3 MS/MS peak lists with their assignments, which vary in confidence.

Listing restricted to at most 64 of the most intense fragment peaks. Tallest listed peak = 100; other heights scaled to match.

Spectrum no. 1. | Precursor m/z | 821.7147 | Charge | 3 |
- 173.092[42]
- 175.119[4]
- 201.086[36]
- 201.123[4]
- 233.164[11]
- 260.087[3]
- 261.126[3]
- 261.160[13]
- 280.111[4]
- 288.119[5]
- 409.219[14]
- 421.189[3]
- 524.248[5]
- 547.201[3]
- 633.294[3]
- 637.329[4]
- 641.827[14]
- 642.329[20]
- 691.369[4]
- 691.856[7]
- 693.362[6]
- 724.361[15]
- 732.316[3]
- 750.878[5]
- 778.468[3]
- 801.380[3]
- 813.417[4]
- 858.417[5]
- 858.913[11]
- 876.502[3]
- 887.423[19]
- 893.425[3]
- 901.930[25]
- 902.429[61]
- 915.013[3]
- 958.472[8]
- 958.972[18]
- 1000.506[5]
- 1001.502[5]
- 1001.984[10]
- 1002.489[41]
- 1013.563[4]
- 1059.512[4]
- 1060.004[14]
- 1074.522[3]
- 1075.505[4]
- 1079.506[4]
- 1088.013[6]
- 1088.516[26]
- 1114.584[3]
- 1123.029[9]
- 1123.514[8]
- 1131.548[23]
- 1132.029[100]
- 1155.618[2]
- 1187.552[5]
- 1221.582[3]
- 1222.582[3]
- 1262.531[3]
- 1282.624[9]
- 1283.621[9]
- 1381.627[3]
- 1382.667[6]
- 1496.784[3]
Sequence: no peptide assigned

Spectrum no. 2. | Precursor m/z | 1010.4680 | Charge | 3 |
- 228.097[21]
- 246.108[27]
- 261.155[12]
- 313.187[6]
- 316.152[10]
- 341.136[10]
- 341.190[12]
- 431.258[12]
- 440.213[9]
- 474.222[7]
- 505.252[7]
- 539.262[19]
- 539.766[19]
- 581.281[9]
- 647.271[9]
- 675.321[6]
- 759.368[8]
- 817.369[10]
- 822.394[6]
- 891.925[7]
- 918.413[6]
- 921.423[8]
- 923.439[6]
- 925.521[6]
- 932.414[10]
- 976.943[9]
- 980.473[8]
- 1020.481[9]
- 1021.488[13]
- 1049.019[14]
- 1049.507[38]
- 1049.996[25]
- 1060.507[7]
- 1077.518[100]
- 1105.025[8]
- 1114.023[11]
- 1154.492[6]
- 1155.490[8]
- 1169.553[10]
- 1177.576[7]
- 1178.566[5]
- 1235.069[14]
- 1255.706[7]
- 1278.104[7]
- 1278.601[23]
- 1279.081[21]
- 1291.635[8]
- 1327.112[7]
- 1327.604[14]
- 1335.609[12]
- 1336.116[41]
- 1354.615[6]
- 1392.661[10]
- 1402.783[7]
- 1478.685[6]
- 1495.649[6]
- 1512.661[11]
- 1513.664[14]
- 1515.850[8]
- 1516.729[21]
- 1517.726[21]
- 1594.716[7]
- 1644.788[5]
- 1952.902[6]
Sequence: SASIDSNQEPFAHGAPEN[Deamidated]VPGTFEDAVNK
Match confidence: weak, 60%
Ions assigned:
261.155 → y2
431.258 → y4
675.321 → y6
822.394 → y7
923.439 → y8
980.473 → y9
1077.518 → y10
539.262 → y10 2+
1291.635 → y12
1517.726 → y14
759.368 → y14 2+
891.925 → y17 2+
1049.507 → y20 2+
1114.023 → y21 2+
1235.069 → y23 2+
1278.601 → y24 2+
1336.116 → y25 2+
1392.661 → y26 2+
246.108 → b3
474.222 → b5
932.414 → b9
1512.661 → b15
976.943 → b19 2+
1335.609 → b26 2+
1060.507 → y10-NH3
1105.025 → y21-H2O 2+
1169.553 → y22-NH3 2+
1327.112 → y25-H2O 2+
1327.604 → y25-NH3 2+
228.097 → b3-H2O
1495.649 → b15-NH3
918.413 → b18-H2O 2+
316.152 → internal SID
647.271 → internal PGTFED
539.766 → y10 2+ iso1
1513.664 → b15 iso1

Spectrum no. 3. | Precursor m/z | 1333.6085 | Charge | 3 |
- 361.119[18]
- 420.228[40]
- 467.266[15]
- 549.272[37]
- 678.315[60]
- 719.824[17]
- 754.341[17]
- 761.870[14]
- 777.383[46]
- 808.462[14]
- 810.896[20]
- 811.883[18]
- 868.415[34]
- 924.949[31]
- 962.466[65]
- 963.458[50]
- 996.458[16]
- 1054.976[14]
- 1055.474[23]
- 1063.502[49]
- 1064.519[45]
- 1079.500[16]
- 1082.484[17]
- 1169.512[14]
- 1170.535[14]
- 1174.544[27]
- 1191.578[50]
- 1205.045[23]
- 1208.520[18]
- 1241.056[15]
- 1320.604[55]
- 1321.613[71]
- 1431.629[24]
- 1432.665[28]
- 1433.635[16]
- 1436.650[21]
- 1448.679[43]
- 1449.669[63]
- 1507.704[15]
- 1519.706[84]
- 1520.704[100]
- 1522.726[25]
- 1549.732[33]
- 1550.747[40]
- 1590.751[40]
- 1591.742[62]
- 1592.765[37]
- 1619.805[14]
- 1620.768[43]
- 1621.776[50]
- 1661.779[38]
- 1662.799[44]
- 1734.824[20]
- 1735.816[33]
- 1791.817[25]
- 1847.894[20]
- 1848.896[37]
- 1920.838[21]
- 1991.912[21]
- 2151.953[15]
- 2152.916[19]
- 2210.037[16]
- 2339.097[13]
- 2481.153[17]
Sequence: LDPQLQLHC[Carbamidomethyl]SDEIAN[Deamidated]LC[Carbamidomethyl]AEEAAAQEQTGQVEEC[Carbamidomethyl]LK
Match confidence: moderate, 80%
Other contenders: LDPQLQLHC[Carbamidomethyl]SDEIANLC[Carbamidomethyl]AEEAAAQEQTGQVEEC[Carbamidomethyl]LK selected as M+1, very weak, 5%
The extra dalton could be deamidation or an isotope peak.
Ions assigned (best match):
420.228 → y3
549.272 → y4
678.315 → y5
777.383 → y6
962.466 → y8
1063.502 → y9
1191.578 → y10
1320.604 → y11
1448.679 → y12
1519.706 → y13
1590.751 → y14
1661.779 → y15
808.462 → b7
1436.650 → b12
1549.732 → b13
1620.768 → b14
810.896 → b14 2+
1735.816 → b15
868.415 → b15 2+
1848.896 → b16
924.949 → b16 2+
1169.512 → b20 2+
1205.045 → b21 2+
1431.629 → y12-NH3
1991.912 → b17-NH3
996.458 → b17-NH3 2+
361.119 → internal C[Carbamidomethyl]AE
467.266 → internal PQLQ
1321.613 → y11 iso1
1520.704 → y13 iso1
1550.747 → b13 iso1
1591.742 → y14 iso1
1621.776 → b14 iso1

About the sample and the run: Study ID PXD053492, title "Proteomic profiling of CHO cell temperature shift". Sample: Cricetulus griseus. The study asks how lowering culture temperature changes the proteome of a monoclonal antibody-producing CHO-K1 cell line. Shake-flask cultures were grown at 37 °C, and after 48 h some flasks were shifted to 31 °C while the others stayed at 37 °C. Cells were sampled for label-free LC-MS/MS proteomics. Sample details: strain: CHO-K1 (monoclonal antibody producing); material: cells; medium: SFM-II; treatment: 37 °C (no shift). Proteins were digested with trypsin. Setup: Orbitrap Eclipse, HCD.